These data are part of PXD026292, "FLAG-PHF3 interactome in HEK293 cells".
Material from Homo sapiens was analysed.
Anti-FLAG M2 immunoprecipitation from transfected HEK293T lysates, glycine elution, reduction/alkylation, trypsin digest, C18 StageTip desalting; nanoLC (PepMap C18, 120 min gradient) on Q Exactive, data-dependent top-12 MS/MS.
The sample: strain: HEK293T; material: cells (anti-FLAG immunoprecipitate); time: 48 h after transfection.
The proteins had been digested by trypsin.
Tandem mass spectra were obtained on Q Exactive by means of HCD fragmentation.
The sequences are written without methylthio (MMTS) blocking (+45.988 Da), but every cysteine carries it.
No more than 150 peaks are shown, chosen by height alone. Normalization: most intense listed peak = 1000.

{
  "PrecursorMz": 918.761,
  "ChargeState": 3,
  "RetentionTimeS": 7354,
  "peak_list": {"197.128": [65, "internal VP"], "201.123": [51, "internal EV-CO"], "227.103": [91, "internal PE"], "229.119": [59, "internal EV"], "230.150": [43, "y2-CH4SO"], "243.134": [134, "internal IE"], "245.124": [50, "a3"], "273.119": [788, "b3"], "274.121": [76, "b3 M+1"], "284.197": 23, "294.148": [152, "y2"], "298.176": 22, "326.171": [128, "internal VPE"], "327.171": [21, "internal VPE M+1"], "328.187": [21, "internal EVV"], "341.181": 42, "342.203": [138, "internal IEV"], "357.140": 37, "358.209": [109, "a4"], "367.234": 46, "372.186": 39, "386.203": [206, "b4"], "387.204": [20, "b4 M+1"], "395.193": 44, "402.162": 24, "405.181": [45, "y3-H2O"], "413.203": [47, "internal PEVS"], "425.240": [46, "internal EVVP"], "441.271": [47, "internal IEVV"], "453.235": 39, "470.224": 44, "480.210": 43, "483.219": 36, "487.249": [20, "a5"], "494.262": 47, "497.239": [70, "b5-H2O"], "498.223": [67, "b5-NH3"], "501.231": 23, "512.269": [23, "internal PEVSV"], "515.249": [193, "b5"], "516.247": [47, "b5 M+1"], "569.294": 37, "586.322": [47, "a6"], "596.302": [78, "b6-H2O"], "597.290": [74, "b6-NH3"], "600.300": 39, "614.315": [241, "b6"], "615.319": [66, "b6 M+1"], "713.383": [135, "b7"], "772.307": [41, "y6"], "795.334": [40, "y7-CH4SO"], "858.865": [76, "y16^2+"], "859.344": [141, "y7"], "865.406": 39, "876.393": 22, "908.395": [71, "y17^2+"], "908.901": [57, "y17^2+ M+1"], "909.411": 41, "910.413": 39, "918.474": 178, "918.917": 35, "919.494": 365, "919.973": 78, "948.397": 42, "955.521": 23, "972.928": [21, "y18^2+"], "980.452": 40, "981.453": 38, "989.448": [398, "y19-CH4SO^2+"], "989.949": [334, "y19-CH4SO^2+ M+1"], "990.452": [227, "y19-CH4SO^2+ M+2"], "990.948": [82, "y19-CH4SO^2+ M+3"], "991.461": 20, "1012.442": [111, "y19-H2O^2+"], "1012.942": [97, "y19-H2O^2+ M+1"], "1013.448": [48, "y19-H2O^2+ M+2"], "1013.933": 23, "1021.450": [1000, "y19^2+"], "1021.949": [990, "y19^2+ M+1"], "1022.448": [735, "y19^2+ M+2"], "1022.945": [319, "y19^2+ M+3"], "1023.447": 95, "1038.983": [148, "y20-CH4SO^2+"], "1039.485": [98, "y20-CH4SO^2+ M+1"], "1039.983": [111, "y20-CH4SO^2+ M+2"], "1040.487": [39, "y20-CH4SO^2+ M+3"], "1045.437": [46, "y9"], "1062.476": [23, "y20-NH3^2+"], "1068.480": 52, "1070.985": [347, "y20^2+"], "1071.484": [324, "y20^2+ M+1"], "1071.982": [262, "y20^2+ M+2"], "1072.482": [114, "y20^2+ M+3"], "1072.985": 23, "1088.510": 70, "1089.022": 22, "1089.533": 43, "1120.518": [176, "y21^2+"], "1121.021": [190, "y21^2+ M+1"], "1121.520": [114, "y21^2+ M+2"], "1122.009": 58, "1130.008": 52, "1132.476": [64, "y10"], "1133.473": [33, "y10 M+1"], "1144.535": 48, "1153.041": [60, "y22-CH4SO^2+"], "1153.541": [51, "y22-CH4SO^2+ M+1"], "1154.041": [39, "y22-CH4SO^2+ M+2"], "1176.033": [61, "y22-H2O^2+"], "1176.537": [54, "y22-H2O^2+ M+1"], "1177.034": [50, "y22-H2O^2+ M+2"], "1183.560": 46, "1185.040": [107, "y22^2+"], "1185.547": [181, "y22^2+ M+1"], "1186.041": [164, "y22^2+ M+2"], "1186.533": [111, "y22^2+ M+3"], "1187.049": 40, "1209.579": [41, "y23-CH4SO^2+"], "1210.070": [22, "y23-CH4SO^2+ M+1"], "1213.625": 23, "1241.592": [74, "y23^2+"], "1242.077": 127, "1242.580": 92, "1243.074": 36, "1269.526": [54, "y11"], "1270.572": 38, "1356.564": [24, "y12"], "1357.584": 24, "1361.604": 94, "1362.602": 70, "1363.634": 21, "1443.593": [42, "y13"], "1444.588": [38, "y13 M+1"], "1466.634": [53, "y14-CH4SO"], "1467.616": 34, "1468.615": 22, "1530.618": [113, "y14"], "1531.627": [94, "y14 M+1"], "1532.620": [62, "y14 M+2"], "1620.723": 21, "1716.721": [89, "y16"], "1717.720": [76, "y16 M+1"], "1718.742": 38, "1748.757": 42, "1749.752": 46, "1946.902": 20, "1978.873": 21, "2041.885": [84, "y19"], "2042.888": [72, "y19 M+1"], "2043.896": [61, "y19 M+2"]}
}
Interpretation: SGQIEVVPEVSVSSSHSSVSSCLEM(+15.99)K
Est. probability: 0.99
Modifications: oxidation on M25; Molecular formula: C112H188N30O44S3; Calculated mass: 2753.2558 Da; Matched intensity: 81%; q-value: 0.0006; Protein's organism: Homo sapiens; Neutral mass: 2753.261 Da; Specificity: one end was not made by the enzyme